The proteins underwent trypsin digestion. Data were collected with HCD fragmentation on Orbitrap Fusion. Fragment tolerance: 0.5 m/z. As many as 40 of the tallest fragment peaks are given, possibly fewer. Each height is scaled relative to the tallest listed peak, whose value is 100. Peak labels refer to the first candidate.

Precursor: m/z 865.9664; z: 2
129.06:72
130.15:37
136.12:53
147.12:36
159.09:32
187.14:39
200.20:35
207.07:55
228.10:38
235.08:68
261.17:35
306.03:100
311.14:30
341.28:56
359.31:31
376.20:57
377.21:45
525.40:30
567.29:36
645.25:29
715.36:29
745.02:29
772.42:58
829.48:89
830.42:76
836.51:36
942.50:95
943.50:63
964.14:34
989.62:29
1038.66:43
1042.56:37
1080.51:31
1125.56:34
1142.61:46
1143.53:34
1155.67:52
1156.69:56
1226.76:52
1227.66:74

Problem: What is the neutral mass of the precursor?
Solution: 1729.918 Da, where the mass equals 2 times (m/z − 1.00728).

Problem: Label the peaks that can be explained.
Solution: 147.12 y1 +K, 376.20 y3 +QT, 772.42 y6 +PWI, 829.48 y7 +G, 942.50 y8 +I, 1155.67 y10 +NV, 1226.76 y11 +A, 235.08 b2 +SF, 306.03 b3 +A, 129.06 y1-H2O, 207.07 a2, 159.09 W immonium, 943.50 y8 13C

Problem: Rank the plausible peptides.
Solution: SFAAQANVIGPWIQTK, very strong

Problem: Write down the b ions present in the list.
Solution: b2 and b3.